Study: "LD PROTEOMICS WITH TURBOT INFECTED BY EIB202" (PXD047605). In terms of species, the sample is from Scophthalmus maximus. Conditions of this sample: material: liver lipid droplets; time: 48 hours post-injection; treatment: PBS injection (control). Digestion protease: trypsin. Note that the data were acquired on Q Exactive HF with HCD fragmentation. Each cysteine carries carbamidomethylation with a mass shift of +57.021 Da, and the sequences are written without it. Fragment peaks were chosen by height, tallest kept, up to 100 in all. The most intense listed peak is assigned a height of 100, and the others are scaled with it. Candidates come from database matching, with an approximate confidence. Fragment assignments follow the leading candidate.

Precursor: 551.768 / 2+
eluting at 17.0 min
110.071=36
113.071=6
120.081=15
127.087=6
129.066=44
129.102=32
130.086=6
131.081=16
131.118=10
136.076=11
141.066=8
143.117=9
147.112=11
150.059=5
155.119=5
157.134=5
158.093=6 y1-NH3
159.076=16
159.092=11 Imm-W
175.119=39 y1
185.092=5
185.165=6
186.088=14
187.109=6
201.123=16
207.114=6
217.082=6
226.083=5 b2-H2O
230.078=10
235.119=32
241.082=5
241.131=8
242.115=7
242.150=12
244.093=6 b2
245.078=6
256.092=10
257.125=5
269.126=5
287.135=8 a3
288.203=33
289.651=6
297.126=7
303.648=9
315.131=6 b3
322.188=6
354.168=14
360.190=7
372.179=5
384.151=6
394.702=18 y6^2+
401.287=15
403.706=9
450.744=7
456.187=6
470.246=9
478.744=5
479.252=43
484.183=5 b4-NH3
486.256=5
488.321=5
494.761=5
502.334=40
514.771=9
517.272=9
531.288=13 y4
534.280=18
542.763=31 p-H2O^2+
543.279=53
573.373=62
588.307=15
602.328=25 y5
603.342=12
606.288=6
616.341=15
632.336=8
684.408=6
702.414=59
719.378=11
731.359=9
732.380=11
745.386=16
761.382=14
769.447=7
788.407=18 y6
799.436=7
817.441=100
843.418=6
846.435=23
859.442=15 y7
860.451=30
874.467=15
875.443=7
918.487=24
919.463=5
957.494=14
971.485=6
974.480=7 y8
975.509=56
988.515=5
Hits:
1. QDAWAEVQR: fairly confident, 90%
Elemental formula: C47H71N15O16 | Calculated monoisotopic mass: 1101.5203 Da | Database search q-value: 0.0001 | Observed mass: 1101.521 Da
Further peaks fit a co-eluting peptide: GAGTDEATLIR/2 at m/z 552.29, with b2 129.066, b3 186.088, y2 288.203, y3 401.287, y4 502.334, y5 573.373, y6 702.414, y7 817.441, y8 918.487, y9 975.509